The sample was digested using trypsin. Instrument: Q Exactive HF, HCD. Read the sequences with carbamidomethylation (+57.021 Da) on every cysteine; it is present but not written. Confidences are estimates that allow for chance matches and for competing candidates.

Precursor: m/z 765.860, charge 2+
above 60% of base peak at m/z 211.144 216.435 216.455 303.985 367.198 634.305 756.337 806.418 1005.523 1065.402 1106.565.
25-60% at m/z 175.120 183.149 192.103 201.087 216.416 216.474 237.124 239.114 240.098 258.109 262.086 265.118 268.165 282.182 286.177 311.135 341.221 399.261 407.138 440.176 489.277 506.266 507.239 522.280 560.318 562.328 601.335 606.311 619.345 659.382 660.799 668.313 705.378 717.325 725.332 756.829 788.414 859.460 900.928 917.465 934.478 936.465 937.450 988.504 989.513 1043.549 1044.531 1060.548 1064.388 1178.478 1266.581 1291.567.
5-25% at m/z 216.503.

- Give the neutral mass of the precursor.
  The m/z less the proton mass (1.00728), all multiplied by 2, is 1529.705 Da.

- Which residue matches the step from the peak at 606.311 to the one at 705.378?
  Observed 99.067, residue mass 99.068, matched to valine (V).

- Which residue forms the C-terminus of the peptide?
  Lysine, symbol K.

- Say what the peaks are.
  y5	507.239
y6	606.311
y7	705.378
y8	806.418
y9	934.478
y10	1005.523
y11	1106.565
y12	1266.581
b2	265.118
y8-H2O	788.414
y9-NH3	917.465
y10-NH3	988.504
b3-H2O	407.138
a2	237.124

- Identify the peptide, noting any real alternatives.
  1. YTCTAQTVVDSASK (99%)

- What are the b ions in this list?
  b2.

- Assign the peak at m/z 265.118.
  Peak at m/z 265.118, assigned b2: the first 2 residues (YT), charge 1+.

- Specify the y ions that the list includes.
  y5, y6, y7, y8, y9, y10, y11 and y12.